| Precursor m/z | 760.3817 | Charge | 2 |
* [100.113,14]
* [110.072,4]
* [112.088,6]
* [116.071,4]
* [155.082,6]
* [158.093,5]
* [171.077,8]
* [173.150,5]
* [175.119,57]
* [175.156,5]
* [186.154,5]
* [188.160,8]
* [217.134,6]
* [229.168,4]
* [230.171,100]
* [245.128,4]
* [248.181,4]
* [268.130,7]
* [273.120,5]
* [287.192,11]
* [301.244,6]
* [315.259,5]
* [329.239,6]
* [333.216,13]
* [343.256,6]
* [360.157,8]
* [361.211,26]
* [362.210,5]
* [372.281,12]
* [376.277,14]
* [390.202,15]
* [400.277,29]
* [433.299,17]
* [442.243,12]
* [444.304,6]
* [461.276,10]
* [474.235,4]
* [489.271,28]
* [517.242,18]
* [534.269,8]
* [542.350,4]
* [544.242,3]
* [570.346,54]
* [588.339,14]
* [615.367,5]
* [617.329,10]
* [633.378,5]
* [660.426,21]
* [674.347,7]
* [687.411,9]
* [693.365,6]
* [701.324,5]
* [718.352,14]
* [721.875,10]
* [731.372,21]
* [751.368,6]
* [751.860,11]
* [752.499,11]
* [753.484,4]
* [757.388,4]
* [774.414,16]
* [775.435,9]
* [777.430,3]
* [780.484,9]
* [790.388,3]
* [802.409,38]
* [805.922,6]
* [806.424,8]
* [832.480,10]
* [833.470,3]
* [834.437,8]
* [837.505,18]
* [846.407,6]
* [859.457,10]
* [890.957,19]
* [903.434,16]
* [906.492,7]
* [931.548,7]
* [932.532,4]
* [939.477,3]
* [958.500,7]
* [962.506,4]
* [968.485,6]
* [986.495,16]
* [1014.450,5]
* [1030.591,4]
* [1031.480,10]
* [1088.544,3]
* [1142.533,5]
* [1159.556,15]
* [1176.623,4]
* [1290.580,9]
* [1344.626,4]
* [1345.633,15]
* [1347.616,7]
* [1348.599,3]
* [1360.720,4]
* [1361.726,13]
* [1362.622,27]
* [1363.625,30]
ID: (tmt)-MQQGGAPSPFDR
Assignment confidence: almost certain, 99%
Competing matches: -
Chemical formula: C62[13C]4H103N18[15N]O20S | Intensity explained: 43% | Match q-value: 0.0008 | Protein: ATP-dependent 6-phosphofructokinase, platelet type (PFKP, Q01813) | Taxon: Homo sapiens | Measured neutral mass: 1518.749 Da | Specificity: one end was not made by the enzyme | Order not shown by the fragments: P7-S8, P9-D11
Explained peaks: 175.119: y1, 534.269: y4, 718.352: y6, 846.407: y8, 903.434: y9, 1159.556: y11, 361.211: b1, 489.271: b2, 617.329: b3, 674.347: b4, 731.372: b5, 802.409: b6, 986.495: b8, 1345.633: b11, 158.093: y1-NH3, 273.120: y2-NH3, 517.242: y4-NH3, 701.324: y6-NH3, 1142.533: y11-NH3, 968.485: b8-H2O, 333.216: a1, 461.276: a2, 774.414: a6, 958.500: a8, 360.157: int. PFD, 544.242: int. PSPFD, 112.088: R-NH3 immonium, 230.171: intact tag

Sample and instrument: The sample originates from Homo sapiens. Sample conditions: run type: fraction series; material: synovial tissue; mixed groups: rheumatoid arthritis pools and osteoarthritis pools; extract: high pH reversed-phase peptide fraction. The digestion used trypsin. Tandem mass spectra were obtained on Q Exactive by means of HCD fragmentation.